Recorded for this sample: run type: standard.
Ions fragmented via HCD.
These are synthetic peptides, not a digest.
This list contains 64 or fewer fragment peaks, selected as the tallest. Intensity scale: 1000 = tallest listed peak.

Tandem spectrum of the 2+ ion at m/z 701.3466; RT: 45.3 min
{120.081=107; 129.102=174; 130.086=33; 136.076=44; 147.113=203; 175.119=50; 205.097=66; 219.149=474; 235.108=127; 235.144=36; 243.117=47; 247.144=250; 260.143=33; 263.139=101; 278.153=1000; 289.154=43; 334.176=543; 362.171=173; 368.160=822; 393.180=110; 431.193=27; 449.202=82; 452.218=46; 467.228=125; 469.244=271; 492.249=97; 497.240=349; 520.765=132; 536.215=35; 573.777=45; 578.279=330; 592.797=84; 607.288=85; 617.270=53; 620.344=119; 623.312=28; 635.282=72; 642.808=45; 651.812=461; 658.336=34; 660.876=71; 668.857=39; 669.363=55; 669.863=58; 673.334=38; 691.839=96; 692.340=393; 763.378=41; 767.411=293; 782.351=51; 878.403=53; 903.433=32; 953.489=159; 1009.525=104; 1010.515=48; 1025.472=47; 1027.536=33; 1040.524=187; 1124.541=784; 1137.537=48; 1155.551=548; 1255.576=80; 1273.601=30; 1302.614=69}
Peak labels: 147.113 (y1), 278.153 (y2), 393.180 (y3), 492.249 (y4), 620.344 (y5), 767.411 (y6), 953.489 (y7), 1040.524 (y8), 520.765 (y8 2+), 1155.551 (y9), 578.279 (y9 2+), 1302.614 (y10), 651.812 (y10 2+), 247.144 (b2), 362.171 (b3), 449.202 (b4), 635.282 (b5), 782.351 (b6), 1124.541 (b9), 1255.576 (b10), 129.102 (y1-H2O), 130.086 (y1-NH3), 260.143 (y2-H2O), 1137.537 (y9-H2O), 642.808 (y10-H2O 2+), 431.193 (b4-H2O), 617.270 (b5-H2O), 219.149 (a2), 334.176 (a3), 607.288 (a5), 692.340 (prec-H2O 2+), 536.215 (internal-FDSW), 120.081 (F immonium)
Sequence: VFDSWFKVDMK
Estimated confidence: near certain, 99%
Elemental formula: C67H96N14O17S
Theoretical neutral mass: 1400.6799 Da
Precursor mass error: -0.9 ppm
Share of listed intensity explained: 70%
Bond coverage: 10 of 10